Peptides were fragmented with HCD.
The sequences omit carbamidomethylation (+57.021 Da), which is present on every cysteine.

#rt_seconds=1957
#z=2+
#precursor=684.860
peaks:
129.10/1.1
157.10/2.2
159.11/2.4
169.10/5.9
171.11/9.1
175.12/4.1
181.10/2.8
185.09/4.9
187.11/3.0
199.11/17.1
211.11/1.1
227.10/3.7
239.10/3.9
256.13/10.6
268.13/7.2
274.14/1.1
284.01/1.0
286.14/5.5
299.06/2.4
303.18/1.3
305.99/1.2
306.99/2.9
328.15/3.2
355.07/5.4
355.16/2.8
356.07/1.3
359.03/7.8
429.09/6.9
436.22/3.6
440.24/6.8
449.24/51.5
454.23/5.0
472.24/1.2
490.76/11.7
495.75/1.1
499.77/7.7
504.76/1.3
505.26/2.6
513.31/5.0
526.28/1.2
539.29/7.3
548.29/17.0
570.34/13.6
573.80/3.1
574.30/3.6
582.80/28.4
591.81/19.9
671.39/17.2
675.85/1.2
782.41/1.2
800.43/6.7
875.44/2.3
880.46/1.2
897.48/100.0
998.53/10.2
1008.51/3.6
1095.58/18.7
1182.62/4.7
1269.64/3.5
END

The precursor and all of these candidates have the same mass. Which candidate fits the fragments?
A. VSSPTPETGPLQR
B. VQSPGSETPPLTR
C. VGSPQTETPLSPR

It's A: VSSPTPETGPLQR. Number of matched b and y ions: 18 for A, 2 for B and 3 for C.

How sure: confident, 99%
Interpreted peaks: 897.48 y8; 449.24 y8^2+; 582.80 y11-18^2+; 591.81 y11^2+; 1095.58 y10; 671.39 y6; 199.11 internal-PT; 548.29 y10^2+; 570.34 y5; 490.76 y9-18^2+; 256.13 b3-18; 998.53 y9; 171.11 internal-PT-28; 499.77 y9^2+; 539.29 y10-18^2+; 268.13 internal-SPT-18; 440.24 y8-18^2+; 800.43 y7; 169.10 b2-18; 286.14 internal-SPT; 454.23 b5-18; 513.31 y4; 185.09 internal-SP; 1182.62 y11; 175.12 y1; 227.10 internal-PE; 1269.64 y12; 328.15 internal-TPE; 187.11 b2; 181.10 internal-PT-18; 159.11 a2; 157.10 internal-SP-28; 303.18 y2; 675.85 precursor-18^2+; 880.46 y8-17; 472.24 b5; 782.41 y7-18; 274.14 b3